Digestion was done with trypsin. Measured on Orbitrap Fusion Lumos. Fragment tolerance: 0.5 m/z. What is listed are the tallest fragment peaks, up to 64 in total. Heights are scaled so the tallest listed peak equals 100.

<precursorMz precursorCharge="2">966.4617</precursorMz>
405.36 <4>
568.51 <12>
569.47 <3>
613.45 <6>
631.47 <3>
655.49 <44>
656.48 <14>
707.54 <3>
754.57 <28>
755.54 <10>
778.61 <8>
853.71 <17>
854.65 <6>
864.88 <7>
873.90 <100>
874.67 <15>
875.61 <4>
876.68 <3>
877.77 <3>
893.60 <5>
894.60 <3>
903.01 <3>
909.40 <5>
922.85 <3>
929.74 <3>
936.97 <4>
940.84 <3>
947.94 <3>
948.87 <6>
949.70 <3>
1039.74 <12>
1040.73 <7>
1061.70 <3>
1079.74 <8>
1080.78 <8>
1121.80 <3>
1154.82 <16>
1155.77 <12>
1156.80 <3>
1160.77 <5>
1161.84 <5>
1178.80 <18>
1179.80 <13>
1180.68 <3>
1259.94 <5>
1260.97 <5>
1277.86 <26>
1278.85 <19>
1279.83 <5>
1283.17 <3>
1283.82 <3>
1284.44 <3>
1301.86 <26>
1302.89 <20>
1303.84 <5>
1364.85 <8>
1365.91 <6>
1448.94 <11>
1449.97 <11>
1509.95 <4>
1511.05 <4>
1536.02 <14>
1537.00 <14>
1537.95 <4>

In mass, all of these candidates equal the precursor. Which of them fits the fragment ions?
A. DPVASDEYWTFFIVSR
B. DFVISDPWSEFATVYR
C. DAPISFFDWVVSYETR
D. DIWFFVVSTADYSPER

Final answer: C, DAPISFFDWVVSYETR. Tally of matched b and y ions: 2 for A, 1 for B, 19 for C and 1 for D.

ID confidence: 0.99
Fragment matches: y(3) 405.36; y(4) 568.51; y(5) 655.49; y(6) 754.57; y(7) 853.71; y(8) 1039.74; y(9) 1154.82; y(10) 1301.86; y(11) 1448.94; y(12) 1536.02; y(14)++ 873.90; b(6) 631.47; b(7) 778.61; b(8) 893.60; b(9) 1079.74; b(10) 1178.80; b(11) 1277.86; b(12) 1364.85; y(10)-H2O 1283.82; b(6)-H2O 613.45; b(9)-H2O 1061.70; b(10)-H2O 1160.77; b(11)-H2O 1259.94; b(13)-H2O 1509.95; y(4) isotope 569.47; y(5) isotope 656.48; y(6) isotope 755.54; y(7) isotope 854.65; b(8) isotope 894.60; y(8) isotope 1040.73; y(9) isotope 1155.77; b(10) isotope 1179.80; b(11)-H2O isotope 1260.97; b(11) isotope 1278.85; y(10) isotope 1302.89; b(12) isotope 1365.91; y(11) isotope 1449.97; b(13)-H2O isotope 1511.05; y(12) isotope 1537.00